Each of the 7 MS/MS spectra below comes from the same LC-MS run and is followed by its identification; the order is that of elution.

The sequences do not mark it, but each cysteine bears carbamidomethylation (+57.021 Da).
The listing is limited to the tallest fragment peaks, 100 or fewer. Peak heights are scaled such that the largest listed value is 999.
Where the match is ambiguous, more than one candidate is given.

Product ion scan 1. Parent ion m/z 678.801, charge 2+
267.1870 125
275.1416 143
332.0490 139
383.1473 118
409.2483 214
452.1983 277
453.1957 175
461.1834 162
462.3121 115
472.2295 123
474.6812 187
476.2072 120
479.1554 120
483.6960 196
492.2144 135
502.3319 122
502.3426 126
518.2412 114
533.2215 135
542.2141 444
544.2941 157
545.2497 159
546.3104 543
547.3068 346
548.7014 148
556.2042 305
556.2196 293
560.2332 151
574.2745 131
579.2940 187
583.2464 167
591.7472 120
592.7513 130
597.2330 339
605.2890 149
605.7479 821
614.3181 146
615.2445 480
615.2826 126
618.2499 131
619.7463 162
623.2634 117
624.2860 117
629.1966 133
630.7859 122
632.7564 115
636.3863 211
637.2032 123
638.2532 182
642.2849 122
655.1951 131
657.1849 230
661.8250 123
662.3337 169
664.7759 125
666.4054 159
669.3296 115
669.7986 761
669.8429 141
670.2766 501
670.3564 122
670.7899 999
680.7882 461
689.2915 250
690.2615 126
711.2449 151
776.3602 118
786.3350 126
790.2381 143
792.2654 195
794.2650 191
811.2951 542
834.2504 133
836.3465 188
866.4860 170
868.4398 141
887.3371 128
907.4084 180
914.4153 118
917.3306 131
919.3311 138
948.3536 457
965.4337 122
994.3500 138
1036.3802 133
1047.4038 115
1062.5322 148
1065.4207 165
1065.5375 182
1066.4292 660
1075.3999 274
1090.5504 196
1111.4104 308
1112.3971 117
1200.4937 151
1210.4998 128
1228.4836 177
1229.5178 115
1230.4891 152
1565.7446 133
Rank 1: KYCEDDHYVK (prob. 99%)
PTMs: only the fixed ones; Bonds covered: 8 of 9; Order not shown by the fragments: none
Labelled peaks: 409.2483 y3+ | 546.3104 y4+ | 776.3602 y6+ | 453.1957 y7++ | 1065.4207 y8+ | 533.2215 y8++ | 1228.4836 y9+ | 452.1983 b3+ | 811.2951 b6+ | 948.3536 b7+ | 474.6812 b7++ | 1111.4104 b8+ | 556.2042 b8++ | 1210.4998 b9+ | 605.7479 b9++ | 1047.4038 y8-H2O+ | 275.1416 b2-NH3+ | 794.2650 b6-NH3+ | 597.2330 b9-NH3++ | 669.7986 prec-H2O++ | 670.2766 prec-NH3++

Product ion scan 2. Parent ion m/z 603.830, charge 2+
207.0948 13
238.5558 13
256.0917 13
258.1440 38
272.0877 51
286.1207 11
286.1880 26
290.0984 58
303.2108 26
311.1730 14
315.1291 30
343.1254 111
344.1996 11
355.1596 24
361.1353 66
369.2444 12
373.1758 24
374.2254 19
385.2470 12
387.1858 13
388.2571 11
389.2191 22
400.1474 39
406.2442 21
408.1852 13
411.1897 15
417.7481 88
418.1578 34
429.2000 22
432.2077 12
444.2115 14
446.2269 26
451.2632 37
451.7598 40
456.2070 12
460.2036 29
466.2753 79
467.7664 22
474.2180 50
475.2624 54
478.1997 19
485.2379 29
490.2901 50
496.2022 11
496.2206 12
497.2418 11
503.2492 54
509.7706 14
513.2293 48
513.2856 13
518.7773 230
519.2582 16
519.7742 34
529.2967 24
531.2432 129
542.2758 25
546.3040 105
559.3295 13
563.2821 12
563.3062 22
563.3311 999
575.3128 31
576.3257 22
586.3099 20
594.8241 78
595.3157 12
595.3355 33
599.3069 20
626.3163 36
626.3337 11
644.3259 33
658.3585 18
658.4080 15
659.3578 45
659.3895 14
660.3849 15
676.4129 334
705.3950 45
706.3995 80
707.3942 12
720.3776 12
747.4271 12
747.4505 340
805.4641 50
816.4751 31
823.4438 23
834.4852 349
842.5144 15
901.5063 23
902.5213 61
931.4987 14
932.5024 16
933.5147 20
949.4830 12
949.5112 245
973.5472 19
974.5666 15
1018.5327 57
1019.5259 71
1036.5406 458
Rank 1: GISDSALPYKR (prob. 99%)
PTMs: none; Bonds covered: 9 of 10; Order not shown by the fragments: K10-R11
Labelled peaks: 303.2108 y2+ | 466.2753 y3+ | 563.3311 y4+ | 676.4129 y5+ | 747.4505 y6+ | 374.2254 y6++ | 834.4852 y7+ | 417.7481 y7++ | 949.5112 y8+ | 475.2624 y8++ | 1036.5406 y9+ | 518.7773 y9++ | 575.3128 y10++ | 258.1440 b3+ | 373.1758 b4+ | 460.2036 b5+ | 531.2432 b6+ | 644.3259 b7+ | 286.1880 y2-NH3+ | 546.3040 y4-NH3+ | 659.3895 y5-NH3+ | 816.4751 y7-H2O+ | 931.4987 y8-H2O+ | 1018.5327 y9-H2O+ | 1019.5259 y9-NH3+ | 509.7706 y9-H2O++ | 355.1596 b4-H2O+ | 513.2293 b6-H2O+ | 626.3163 b7-H2O+ | 432.2077 a5+ | 503.2492 a6+ | 594.8241 prec-H2O++ | 595.3157 prec-NH3++ | 272.0877 internal-SDS-H2O | 290.0984 internal-SDS | 361.1353 internal-SDSA | 387.1858 internal-DSAL | 389.2191 internal-PYK | 932.5024 y8-H2O+ M+1

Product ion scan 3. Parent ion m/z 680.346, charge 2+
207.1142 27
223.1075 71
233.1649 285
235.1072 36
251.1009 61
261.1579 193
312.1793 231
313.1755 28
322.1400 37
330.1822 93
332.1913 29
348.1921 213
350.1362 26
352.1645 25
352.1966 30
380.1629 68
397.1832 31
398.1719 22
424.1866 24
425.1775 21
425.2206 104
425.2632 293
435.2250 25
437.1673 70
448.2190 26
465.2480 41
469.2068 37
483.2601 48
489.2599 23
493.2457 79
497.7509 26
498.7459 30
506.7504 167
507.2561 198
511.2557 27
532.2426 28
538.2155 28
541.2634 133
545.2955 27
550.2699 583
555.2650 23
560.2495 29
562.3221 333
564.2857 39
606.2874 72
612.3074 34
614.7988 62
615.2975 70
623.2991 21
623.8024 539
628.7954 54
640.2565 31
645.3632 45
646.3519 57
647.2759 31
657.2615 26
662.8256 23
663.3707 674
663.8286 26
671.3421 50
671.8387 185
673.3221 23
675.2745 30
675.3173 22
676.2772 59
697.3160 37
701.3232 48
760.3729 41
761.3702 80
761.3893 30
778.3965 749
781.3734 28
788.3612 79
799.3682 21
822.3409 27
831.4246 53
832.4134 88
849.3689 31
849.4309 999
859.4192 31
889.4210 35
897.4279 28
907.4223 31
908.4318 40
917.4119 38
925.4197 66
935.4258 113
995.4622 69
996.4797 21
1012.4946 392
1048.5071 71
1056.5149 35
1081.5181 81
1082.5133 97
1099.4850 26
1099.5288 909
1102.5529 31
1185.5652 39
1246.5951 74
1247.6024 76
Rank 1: LFSYADTHLHR (prob. 99%)
PTMs: none; Bonds covered: 10 of 10; Order not shown by the fragments: none
Labelled peaks: 312.1793 y2+ | 425.2632 y3+ | 562.3221 y4+ | 663.3707 y5+ | 332.1913 y5++ | 778.3965 y6+ | 849.4309 y7+ | 425.2206 y7++ | 1012.4946 y8+ | 506.7504 y8++ | 1099.5288 y9+ | 550.2699 y9++ | 1246.5951 y10+ | 623.8024 y10++ | 261.1579 b2+ | 348.1921 b3+ | 511.2557 b4+ | 697.3160 b6+ | 935.4258 b8+ | 1048.5071 b9+ | 1185.5652 b10+ | 545.2955 y4-NH3+ | 645.3632 y5-H2O+ | 646.3519 y5-NH3+ | 761.3702 y6-NH3+ | 831.4246 y7-H2O+ | 832.4134 y7-NH3+ | 995.4622 y8-NH3+ | 497.7509 y8-H2O++ | 1081.5181 y9-H2O+ | 1082.5133 y9-NH3+ | 541.2634 y9-H2O++ | 614.7988 y10-H2O++ | 615.2975 y10-NH3++ | 330.1822 b3-H2O+ | 493.2457 b4-H2O+ | 564.2857 b5-H2O+ | 917.4119 b8-H2O+ | 233.1649 a2+ | 483.2601 a4+ | 671.3421 prec-H2O++ | 671.8387 prec-NH3++ | 207.1142 internal-FS-CO | 223.1075 internal-SY-CO | 235.1072 internal-FS | 251.1009 internal-SY | 322.1400 internal-SYA | 350.1362 internal-YAD | 352.1966 internal-THL | 380.1629 internal-FSY-H2O | 398.1719 internal-FSY | 425.1775 internal-ADTH | 437.1673 internal-SYAD | 469.2068 internal-FSYA | 489.2599 internal-THLH | 507.2561 y8++ M+1 | 1247.6024 y10+ M+1

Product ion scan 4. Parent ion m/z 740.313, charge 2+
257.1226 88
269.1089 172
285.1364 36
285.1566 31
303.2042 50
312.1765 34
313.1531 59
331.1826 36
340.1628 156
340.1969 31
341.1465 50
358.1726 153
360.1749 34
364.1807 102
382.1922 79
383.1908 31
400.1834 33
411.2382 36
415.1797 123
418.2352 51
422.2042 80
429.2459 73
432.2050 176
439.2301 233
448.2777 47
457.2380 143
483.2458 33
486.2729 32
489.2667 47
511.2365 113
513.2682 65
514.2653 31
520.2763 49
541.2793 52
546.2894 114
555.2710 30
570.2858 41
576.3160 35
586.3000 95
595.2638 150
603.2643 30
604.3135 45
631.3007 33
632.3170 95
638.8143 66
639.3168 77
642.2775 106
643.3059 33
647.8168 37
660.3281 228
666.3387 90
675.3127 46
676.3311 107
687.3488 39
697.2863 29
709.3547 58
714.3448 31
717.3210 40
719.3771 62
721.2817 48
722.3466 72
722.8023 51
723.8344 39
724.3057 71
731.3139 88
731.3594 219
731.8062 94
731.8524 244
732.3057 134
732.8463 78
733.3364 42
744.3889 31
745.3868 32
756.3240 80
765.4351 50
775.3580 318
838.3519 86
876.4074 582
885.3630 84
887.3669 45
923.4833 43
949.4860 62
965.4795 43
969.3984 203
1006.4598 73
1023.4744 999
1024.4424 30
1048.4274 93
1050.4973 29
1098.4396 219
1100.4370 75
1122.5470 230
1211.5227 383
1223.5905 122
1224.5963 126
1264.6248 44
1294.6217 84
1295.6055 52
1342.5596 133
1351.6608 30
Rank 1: HMLEMNEYPCR (prob. 99%)
PTMs: only the fixed ones; Bonds covered: 8 of 10; Order not shown by the fragments: P9-R11
Labelled peaks: 432.2050 y3+ | 595.2638 y4+ | 724.3057 y5+ | 838.3519 y6+ | 969.3984 y7+ | 1098.4396 y8+ | 1211.5227 y9+ | 1342.5596 y10+ | 269.1089 b2+ | 382.1922 b3+ | 511.2365 b4+ | 642.2775 b5+ | 756.3240 b6+ | 885.3630 b7+ | 1048.4274 b8+ | 415.1797 y3-NH3+ | 364.1807 b3-H2O+ | 731.3139 prec-H2O++ | 731.8062 prec-NH3++ | 732.3057 prec-NH3++ M+1

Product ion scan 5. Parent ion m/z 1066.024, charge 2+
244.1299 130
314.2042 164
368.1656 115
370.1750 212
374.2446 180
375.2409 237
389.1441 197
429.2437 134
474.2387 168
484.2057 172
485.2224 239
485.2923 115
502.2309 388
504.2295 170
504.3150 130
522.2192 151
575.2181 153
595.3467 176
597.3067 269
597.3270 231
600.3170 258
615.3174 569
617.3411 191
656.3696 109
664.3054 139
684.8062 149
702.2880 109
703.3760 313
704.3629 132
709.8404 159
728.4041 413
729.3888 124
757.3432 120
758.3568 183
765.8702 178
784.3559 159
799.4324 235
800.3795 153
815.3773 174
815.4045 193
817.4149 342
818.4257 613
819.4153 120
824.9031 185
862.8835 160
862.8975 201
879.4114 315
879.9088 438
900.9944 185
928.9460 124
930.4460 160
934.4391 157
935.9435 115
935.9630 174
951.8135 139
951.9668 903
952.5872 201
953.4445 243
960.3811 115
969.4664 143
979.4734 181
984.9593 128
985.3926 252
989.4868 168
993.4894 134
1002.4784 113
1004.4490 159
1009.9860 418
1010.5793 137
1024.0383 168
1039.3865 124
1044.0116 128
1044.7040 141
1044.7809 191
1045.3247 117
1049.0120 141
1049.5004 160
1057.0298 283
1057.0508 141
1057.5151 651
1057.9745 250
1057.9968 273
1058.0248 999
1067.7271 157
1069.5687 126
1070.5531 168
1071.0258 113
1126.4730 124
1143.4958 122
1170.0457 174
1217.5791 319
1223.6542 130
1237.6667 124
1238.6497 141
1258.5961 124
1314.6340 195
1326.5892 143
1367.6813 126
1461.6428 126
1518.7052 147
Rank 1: IDWSLIADREDNSNQINK (prob. 99%)
PTMs: none; Bonds covered: 14 of 17; Order not shown by the fragments: I1-D2, W3-S4, N17-K18
Labelled peaks: 374.2446 y3+ | 703.3760 y6+ | 817.4149 y7+ | 1217.5791 y10+ | 815.4045 y14++ | 951.9668 y16++ | 502.2309 b4+ | 615.3174 b5+ | 728.4041 b6+ | 799.4324 b7+ | 1070.5531 b9+ | 600.3170 b10++ | 1314.6340 b11+ | 758.3568 b13++ | 815.3773 b14++ | 879.4114 b15++ | 935.9435 b16++ | 244.1299 y2-NH3+ | 800.3795 y7-NH3+ | 597.3067 b5-H2O+ | 1057.0298 prec-H2O++ | 1057.5151 prec-NH3++ | 389.1441 internal-DWS | 879.9088 b15++ M+1 | 1058.0248 prec-NH3++ M+1

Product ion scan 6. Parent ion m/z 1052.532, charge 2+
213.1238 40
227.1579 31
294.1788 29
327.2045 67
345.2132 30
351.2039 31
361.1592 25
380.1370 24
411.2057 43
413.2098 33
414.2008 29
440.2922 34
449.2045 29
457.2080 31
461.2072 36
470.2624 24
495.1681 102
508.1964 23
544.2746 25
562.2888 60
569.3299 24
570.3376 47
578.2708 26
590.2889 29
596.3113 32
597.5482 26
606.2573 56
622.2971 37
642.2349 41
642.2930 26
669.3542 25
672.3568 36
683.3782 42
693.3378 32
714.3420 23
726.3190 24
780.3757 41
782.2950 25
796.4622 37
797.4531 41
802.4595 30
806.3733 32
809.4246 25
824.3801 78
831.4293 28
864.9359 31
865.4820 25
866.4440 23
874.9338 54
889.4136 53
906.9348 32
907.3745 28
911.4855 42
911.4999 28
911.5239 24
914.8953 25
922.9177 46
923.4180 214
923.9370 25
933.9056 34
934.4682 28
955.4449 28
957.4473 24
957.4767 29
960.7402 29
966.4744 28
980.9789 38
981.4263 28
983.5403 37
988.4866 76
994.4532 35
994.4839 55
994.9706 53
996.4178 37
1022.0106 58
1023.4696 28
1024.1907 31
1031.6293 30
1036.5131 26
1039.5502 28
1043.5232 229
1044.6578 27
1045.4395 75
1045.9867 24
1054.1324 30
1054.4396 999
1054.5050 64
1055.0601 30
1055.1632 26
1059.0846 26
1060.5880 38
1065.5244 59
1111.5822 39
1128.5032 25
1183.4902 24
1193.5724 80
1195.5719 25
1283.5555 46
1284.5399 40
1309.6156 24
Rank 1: KPTIENLDQAEEEFTLAR (prob. 99%)
PTMs: none; Bonds covered: 9 of 17; Order not shown by the fragments: P2-T3, E11-R18
Labelled peaks: 994.4839 y8+ | 1065.5244 y9+ | 1193.5724 y10+ | 988.4866 y17++ | 327.2045 b3+ | 440.2922 b4+ | 569.3299 b5+ | 683.3782 b6+ | 796.4622 b7+ | 911.4855 b8+ | 1039.5502 b9+ | 824.3801 y14-NH3++ | 1043.5232 prec-H2O++

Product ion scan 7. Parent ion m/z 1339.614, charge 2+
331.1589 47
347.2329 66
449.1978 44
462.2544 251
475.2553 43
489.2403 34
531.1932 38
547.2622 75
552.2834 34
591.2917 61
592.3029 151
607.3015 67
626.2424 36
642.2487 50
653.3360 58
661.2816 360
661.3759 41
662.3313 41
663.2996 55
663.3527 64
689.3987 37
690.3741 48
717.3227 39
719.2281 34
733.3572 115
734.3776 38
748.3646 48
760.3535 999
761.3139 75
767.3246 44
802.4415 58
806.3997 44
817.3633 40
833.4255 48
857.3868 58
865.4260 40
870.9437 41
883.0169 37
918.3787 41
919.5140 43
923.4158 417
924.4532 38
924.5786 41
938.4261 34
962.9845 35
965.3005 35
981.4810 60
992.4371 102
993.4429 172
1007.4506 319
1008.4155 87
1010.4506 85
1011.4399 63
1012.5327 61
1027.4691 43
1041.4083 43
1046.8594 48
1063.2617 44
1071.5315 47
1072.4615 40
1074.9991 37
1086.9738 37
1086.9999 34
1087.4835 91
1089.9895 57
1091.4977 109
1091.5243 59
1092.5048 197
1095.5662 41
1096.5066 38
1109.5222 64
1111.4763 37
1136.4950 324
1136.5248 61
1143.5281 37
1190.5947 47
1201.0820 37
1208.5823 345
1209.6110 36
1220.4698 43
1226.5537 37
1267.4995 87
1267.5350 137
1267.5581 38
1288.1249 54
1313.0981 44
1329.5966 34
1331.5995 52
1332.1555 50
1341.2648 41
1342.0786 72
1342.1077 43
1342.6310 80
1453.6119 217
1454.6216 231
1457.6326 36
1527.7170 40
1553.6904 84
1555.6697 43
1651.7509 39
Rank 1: QTYLGDVYSVVWMEDSDVEDLSK (prob. 99%)
PTMs: none; Bonds covered: 11 of 22; Order not shown by the fragments: Q1-Y3, G5-S9, D15-D17, L21-K23
Labelled peaks: 347.2329 y3+ | 462.2544 y4+ | 591.2917 y5+ | 690.3741 y6+ | 1007.4506 y9+ | 1136.4950 y10+ | 1267.5350 y11+ | 1453.6119 y12+ | 1651.7509 y14+ | 1086.9738 y19++ | 1143.5281 y20++ | 1027.4691 b9+ | 992.4371 y17-NH3++ | 661.2816 b6-NH3+ | 760.3535 b7-NH3+ | 923.4158 b8-NH3+ | 1010.4506 b9-NH3+ | 1109.5222 b10-NH3+ | 1208.5823 b11-NH3+ | 1087.4835 y19++ M+1 | 1454.6216 y12+ M+1

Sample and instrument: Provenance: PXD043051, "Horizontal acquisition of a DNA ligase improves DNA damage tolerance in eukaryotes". Taxon: Adineta vaga. Recorded for this sample: material: whole animal soluble protein extract. Proteins were subjected to digestion with trypsin. Run on timsTOF Pro.